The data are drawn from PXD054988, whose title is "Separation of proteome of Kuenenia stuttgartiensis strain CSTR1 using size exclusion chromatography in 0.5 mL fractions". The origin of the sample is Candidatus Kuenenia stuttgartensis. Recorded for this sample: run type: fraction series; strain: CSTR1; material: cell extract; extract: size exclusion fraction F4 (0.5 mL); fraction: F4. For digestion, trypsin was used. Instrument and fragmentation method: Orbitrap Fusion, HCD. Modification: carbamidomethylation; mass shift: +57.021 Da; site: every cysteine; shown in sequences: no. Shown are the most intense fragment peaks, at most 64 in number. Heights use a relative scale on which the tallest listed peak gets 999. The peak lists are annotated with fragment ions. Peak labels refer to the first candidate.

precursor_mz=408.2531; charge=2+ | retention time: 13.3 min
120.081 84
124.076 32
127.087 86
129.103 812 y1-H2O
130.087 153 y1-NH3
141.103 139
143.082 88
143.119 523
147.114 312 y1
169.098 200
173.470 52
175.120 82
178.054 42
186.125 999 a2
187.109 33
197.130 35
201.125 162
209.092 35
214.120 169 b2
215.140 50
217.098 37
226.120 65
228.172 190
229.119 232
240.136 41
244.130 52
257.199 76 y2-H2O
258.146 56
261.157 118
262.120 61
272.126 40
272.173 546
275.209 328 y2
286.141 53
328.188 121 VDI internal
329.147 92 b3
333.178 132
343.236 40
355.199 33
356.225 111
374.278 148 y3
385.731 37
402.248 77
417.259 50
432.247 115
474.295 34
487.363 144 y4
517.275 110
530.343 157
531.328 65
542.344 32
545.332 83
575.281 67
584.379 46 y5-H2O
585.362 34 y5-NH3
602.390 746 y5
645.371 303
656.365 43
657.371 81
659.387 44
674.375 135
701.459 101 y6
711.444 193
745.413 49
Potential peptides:
#1 NVDIVKK (0.99)
Modifications: none; Matched intensity: 46%; Cleavages seen: 6 of 6; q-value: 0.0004; Precursor neutral mass: 814.492 Da; Order taken from the database: none
Looks chimeric with: AAEIVGEK/2 at m/z 408.73, with 143.082: b2; 272.126: b3; 333.178: y3; 432.247: y4; 545.332: y5; 674.375: y6; 745.413: y7